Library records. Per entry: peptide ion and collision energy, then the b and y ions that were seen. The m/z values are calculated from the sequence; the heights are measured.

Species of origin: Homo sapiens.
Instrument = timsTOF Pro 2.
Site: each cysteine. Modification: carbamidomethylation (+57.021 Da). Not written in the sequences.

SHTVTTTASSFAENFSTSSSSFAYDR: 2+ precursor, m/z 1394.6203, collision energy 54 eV
<peaks>
524.246 = 100 [y4+]
728.357 = 56 [b7+]
1191.564 = 40 [b12+]
1207.523 = 56 [y11+]
1354.591 = 10 [y12+]
</peaks>

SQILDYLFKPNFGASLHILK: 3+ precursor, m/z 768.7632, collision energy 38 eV
<peaks>
216.098 = 29 [b2+]
329.182 = 100 [b3+]
373.281 = 15 [y3+]
442.266 = 32 [b4+]
510.340 = 26 [y4+]
557.293 = 13 [b5+]
598.843 = 25 [y11++]
603.332 = 11 [b10++]
623.424 = 14 [y5+]
662.890 = 39 [y12++]
710.456 = 12 [y6+]
720.356 = 6 [b6+]
733.888 = 8 [b12++]
736.425 = 38 [y13++]
762.398 = 13 [b13++]
781.493 = 2 [y7+]
792.967 = 35 [y14++]
833.440 = 12 [b7+]
838.515 = 24 [y8+]
841.433 = 8 [b15++]
874.498 = 26 [y15++]
897.975 = 2 [b16++]
932.012 = 69 [y16++]
966.504 = 12 [b17++]
980.509 = 14 [b8+]
985.583 = 17 [y9+]
988.554 = 96 [y17++]
1045.096 = 86 [y18++]
1079.588 = 12 [b19++]
1099.626 = 16 [y10+]
1108.604 = 13 [b9+]
1196.679 = 37 [y11+]
1205.656 = 17 [b10+]
1324.774 = 13 [y12+]
1466.768 = 12 [b12+]
1471.842 = 7 [y13+]
1584.926 = 7 [y14+]
</peaks>

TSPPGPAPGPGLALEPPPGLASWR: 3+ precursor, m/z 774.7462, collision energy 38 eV
<peaks>
383.193 = 40 [b4+]
440.214 = 44 [b5+]
442.243 = 37 [y8++]
490.769 = 73 [y9++]
555.291 = 9 [y10++]
608.304 = 26 [b7+]
705.357 = 29 [b8+]
762.378 = 21 [b9+]
786.426 = 30 [y7+]
857.967 = 49 [y17++]
883.478 = 19 [y8+]
893.486 = 25 [y18++]
916.452 = 7 [b11+]
980.531 = 100 [y9+]
1019.049 = 32 [y21++]
1029.536 = 28 [b12+]
1100.573 = 25 [b13+]
1109.574 = 23 [y10+]
1213.658 = 7 [b14+]
1222.658 = 20 [y11+]
1342.700 = 23 [b15+]
</peaks>

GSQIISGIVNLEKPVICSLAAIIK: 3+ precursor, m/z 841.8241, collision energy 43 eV
<peaks>
386.203 = 100 [b4+]
444.318 = 57 [y4+]
499.287 = 99 [b5+]
586.320 = 94 [b6+]
643.341 = 57 [b7+]
656.905 = 11 [y12++]
715.471 = 63 [y7+]
756.425 = 57 [b8+]
834.990 = 11 [y15++]
875.502 = 53 [y8+]
884.524 = 40 [y16++]
969.576 = 68 [y18++]
988.586 = 79 [y9+]
1013.092 = 19 [y19++]
1069.635 = 89 [y20++]
1126.177 = 86 [y21++]
1184.707 = 11 [y11+]
1189.180 = 65 [b23++]
</peaks>

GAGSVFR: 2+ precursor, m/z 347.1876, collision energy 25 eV
<peaks>
322.187 = 27 [y2+]
372.188 = 34 [b5+]
421.256 = 23 [y3+]
508.288 = 33 [y4+]
565.309 = 100 [y5+]
</peaks>

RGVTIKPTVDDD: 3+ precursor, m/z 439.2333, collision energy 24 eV
<peaks>
313.198 = 61 [b3+]
414.246 = 63 [b4+]
427.266 = 66 [b8++]
463.167 = 97 [y4+]
527.330 = 32 [b5+]
534.314 = 63 [b10++]
591.828 = 100 [b11++]
655.425 = 33 [b6+]
661.268 = 54 [y6+]
</peaks>

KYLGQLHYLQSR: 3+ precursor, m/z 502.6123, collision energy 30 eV
<peaks>
402.212 = 44 [y6++]
405.250 = 85 [b3+]
458.754 = 94 [y7++]
503.294 = 81 [y4+]
551.294 = 68 [y9++]
607.836 = 100 [y10++]
666.357 = 43 [y5+]
666.359 = 35 [b11++]
689.367 = 75 [y11++]
703.414 = 36 [b6+]
803.416 = 45 [y6+]
916.500 = 31 [y7+]
1044.558 = 68 [y8+]
1101.580 = 43 [y9+]
</peaks>

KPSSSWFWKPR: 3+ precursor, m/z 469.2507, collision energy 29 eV
<peaks>
272.172 = 43 [y2+]
367.211 = 31 [y5++]
400.267 = 87 [y3+]
460.250 = 80 [y6++]
487.251 = 10 [b5+]
503.767 = 49 [y7++]
547.283 = 46 [y8++]
567.790 = 33 [b9++]
586.346 = 53 [y4+]
590.799 = 39 [y9++]
616.317 = 33 [b10++]
639.325 = 100 [y10++]
673.330 = 36 [b6+]
733.414 = 21 [y5+]
820.399 = 37 [b7+]
919.494 = 37 [y6+]
1006.478 = 17 [b8+]
1006.526 = 21 [y7+]
1093.558 = 18 [y8+]
1134.573 = 27 [b9+]
1180.590 = 41 [y9+]
</peaks>

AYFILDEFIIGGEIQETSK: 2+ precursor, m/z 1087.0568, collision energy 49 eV
<peaks>
335.193 = 60 [y3+]
382.176 = 51 [b3+]
495.260 = 100 [b4+]
592.294 = 47 [y5+]
608.344 = 79 [b5+]
705.378 = 57 [y6+]
723.371 = 58 [b6+]
834.420 = 58 [y7+]
852.414 = 74 [b7+]
891.442 = 46 [y8+]
948.463 = 70 [y9+]
999.482 = 52 [b8+]
1061.547 = 48 [y10+]
1174.631 = 18 [y11+]
1225.650 = 45 [b10+]
1321.700 = 48 [y12+]
1565.769 = 20 [y14+]
</peaks>

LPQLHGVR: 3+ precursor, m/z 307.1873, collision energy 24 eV
<peaks>
274.187 = 28 [y2+]
331.209 = 37 [y3+]
339.203 = 27 [b3+]
403.735 = 32 [y7++]
468.268 = 100 [y4+]
581.352 = 61 [y5+]
709.410 = 93 [y6+]
</peaks>